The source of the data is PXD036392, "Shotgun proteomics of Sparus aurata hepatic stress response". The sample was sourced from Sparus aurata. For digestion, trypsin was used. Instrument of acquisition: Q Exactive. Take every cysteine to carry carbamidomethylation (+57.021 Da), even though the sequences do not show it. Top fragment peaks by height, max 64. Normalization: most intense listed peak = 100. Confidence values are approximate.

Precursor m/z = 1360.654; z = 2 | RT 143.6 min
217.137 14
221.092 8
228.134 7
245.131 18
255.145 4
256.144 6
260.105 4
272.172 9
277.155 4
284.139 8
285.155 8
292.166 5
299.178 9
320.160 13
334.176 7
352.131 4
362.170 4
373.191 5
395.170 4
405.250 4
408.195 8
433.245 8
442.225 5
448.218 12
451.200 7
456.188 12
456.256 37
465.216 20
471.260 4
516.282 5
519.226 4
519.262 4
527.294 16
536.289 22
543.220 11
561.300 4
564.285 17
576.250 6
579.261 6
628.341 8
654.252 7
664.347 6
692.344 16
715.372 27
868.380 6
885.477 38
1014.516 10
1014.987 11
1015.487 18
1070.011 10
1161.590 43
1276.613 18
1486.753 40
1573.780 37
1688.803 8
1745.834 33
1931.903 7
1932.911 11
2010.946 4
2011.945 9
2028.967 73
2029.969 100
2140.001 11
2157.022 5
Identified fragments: a2 217.137, internal YG 221.092, internal VQ 228.134, b2 245.131, y2-17 255.145, internal PW-28 256.144, y2 272.172, internal LY 277.155, internal PW 284.139, internal GVQ 285.155, internal YGV 320.160, internal LYG 334.176, b3 408.195, internal LYGV 433.245, internal YGVQ 448.218, internal PWGD 456.188, y4 456.256, b4 465.216, y5 527.294, a5 536.289, internal PWGDS 543.220, b5 564.285, y6 628.341, a6 664.347, b6 692.344, y7 715.372, y9 885.477, y10 1014.516, y19(2+) 1014.987, y19(2+) iso1 1015.487, y20-18(2+) 1070.011, y11 1161.590, y12 1276.613, y14 1486.753, y15 1573.780, y16 1688.803, y17 1745.834, y18 1931.903, y18 iso1 1932.911, y19-18 2010.946, y19-17 2011.945, y19 2028.967, y19 iso1 2029.969, y20-17 2140.001, y20 2157.022
Peptide: MLYGVQPWGDSPIDFEGLSTAPSPR (99%)
Chemical formula: C123H182N30O38S
Bond coverage: 19 of 24
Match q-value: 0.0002
Protein match: acetyl-CoA carboxylase (ACACA, A0A671UZ66)
Protein positions: 479-503
Neutral mass: 2719.293 Da